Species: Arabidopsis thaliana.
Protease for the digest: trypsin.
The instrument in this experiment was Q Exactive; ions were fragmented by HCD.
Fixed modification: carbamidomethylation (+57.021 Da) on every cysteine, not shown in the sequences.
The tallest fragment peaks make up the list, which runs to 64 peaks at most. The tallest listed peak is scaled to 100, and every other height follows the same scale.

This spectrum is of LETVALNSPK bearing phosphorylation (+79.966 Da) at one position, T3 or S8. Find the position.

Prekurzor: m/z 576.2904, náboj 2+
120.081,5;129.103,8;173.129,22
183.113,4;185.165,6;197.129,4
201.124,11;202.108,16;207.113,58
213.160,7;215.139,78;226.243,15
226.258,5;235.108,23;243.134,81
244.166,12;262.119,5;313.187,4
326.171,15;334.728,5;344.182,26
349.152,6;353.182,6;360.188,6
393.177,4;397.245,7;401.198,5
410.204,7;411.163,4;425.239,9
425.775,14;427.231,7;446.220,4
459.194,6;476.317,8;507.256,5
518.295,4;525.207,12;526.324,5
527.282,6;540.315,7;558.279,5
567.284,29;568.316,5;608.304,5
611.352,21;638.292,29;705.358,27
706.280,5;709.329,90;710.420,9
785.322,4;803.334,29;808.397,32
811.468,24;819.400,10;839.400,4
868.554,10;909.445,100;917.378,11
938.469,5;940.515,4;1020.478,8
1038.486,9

On the basis of y5 at 638.292, y6 at 709.329 and y7 at 808.397, the site that fits is S8, not T3. The site is S8: LETVALNS[+79.9663]PK.

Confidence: very strong
Fragment matches:
129.103,y1-H2O
173.129,internal TV-CO
183.113,internal TV-H2O
201.124,internal TV
215.139,a2
243.134,b2
244.166,y2
313.187,y3-H3PO4
326.171,b3-H2O
344.182,b3
411.163,y3
425.239,b4-H2O
427.231,y4-H3PO4
446.220,y8-H2O^2
525.207,y4
540.315,y5-H3PO4
567.284,parent-H2O^2
611.352,y6-H3PO4
638.292,y5
709.329,y6
710.420,y7-H3PO4
808.397,y7
811.468,y8-H3PO4
909.445,y8
940.515,y9-H3PO4
1020.478,y9-H2O
1038.486,y9